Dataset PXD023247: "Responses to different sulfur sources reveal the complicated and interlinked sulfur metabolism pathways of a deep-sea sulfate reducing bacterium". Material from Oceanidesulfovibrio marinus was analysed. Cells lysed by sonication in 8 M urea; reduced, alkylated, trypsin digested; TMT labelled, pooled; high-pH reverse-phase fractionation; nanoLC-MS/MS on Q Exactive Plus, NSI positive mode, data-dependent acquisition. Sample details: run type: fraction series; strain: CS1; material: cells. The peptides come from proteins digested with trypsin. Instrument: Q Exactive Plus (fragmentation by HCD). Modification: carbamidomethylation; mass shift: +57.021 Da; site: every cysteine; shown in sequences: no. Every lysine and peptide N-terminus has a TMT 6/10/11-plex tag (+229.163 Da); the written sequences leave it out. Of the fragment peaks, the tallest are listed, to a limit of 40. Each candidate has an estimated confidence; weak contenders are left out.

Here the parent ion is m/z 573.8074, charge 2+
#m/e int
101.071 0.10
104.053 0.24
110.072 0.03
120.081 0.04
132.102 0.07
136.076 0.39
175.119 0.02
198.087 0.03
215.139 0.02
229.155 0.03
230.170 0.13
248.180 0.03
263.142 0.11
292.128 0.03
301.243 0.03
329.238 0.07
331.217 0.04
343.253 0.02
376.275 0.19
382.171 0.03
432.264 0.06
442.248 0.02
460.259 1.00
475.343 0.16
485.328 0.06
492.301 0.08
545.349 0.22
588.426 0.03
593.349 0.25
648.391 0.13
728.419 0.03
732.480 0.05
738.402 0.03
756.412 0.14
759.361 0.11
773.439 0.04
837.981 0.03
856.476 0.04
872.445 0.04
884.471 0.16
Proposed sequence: VYTYQML, secure, 99%
Modifications: only the fixed ones
Formula: C51[13C]4H84N9[15N]O14S
Calculated monoisotopic mass: 1145.5994 Da
Error: +0.8 ppm
Matched intensity: 43%
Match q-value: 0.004
Measured neutral mass: 1145.600 Da
Cleavage: one end was not made by the enzyme
Order not shown by the fragments: none
Annotated peaks: 101.071 imm. Q; 104.053 imm. M; 132.102 y(1); 136.076 imm. Y; 230.170 tag ion; 263.142 y(2); 301.243 a(1); 329.238 b(1); 492.301 b(2); 593.349 b(3); 728.419 a(4); 738.402 b(4)-H2O; 756.412 b(4); 856.476 a(5); 884.471 b(5)